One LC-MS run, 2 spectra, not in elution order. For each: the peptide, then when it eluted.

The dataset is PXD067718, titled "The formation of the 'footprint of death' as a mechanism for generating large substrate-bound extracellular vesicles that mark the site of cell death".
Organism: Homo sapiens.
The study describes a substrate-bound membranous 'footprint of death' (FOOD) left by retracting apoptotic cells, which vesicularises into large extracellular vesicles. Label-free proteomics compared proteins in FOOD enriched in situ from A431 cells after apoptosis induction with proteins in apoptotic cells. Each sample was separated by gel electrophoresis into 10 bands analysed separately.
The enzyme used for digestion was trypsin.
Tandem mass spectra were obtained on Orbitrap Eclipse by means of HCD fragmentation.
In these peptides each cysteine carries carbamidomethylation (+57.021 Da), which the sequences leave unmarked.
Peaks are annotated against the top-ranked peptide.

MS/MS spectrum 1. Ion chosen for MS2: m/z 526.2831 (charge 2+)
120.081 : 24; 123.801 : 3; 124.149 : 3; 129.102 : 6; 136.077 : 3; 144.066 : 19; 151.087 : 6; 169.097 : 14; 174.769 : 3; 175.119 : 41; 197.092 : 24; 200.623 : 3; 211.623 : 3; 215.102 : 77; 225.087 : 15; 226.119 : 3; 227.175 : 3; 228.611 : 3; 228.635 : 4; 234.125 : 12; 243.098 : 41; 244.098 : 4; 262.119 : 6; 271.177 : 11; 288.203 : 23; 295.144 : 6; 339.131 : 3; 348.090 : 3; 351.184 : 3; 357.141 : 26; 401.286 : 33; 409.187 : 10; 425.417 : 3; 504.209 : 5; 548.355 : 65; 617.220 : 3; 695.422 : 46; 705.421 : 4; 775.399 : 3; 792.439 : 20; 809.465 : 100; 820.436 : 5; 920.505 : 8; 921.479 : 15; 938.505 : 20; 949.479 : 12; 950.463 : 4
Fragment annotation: 120.081: immonium F | 175.119: y1 | 215.102: a2 | 225.087: b2-H2O | 227.175: int(IL) | 234.125: int(NF-CO) | 243.098: b2 | 262.119: int(NF) | 271.177: y2-NH3 | 288.203: y2 | 295.144: int(FF) | 339.131: b3-H2O | 357.141: b3 | 401.286: y3 | 409.187: int(NFF) | 504.209: b4 | 548.355: y4 | 695.422: y5 | 792.439: y6-NH3 | 809.465: y6 | 920.505: y7-H2O | 921.479: y7-NH3 | 938.505: y7
Candidate: (+42.01)-AENFFILR - 0.85
Elution time: 42.1 minutes

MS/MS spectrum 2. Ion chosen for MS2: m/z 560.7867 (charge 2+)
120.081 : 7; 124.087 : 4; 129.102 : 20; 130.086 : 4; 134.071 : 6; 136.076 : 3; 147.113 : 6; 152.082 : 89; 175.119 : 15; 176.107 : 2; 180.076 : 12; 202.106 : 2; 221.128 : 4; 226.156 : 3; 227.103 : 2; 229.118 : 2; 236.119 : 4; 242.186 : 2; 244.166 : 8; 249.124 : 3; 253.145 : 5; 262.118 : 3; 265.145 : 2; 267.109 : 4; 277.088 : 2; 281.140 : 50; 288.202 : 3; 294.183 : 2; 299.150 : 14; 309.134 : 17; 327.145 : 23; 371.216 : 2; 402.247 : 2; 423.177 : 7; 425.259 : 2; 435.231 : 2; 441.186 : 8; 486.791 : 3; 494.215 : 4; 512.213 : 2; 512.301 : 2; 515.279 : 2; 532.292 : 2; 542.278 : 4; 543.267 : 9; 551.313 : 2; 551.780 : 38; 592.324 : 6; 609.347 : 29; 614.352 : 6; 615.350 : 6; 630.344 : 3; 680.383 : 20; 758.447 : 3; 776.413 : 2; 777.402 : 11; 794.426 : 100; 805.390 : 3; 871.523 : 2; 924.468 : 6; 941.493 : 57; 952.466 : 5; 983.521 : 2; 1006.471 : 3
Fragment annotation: 120.081: immonium F | 152.082: a1 | 175.119: y1 | 180.076: b1 | 262.118: int(FN) | 288.202: y2 | 299.150: a2 | 309.134: b2-H2O | 327.145: b2 | 423.177: b3-H2O | 425.259: y3 | 441.186: b3 | 494.215: b4-H2O | 551.780: precursor-H2O++ | 592.324: y5-NH3 | 609.347: y5 | 680.383: y6 | 776.413: y7-H2O | 777.402: y7-NH3 | 794.426: y7 | 924.468: y8-NH3 | 941.493: y8
Candidate: (+42.01)-HFNAPSHIR - 0.85
Elution time: 20.9 minutes